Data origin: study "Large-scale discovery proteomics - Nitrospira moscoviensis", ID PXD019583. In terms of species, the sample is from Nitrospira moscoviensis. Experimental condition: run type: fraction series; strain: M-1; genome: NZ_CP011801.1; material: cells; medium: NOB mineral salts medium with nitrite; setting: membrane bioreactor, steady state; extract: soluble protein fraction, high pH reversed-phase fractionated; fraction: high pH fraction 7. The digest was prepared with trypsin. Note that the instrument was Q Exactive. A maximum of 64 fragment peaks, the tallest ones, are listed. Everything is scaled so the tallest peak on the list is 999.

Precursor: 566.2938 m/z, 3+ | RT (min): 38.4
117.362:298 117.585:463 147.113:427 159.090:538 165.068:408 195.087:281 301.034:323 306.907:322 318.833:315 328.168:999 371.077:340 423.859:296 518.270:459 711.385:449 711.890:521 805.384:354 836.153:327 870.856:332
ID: M[Oxidation]QGPRPFLVHGQWK
Reliability: high
PTMs: oxidation on M1 | Monoisotopic mass: 1695.8668 Da | Backbone bonds with an ion: 4 of 13
Annotation:
y1+: 147.113
immonium W: 159.090
y5++: 328.168
y4+: 518.270
y12++: 711.385
y12++ 13C: 711.890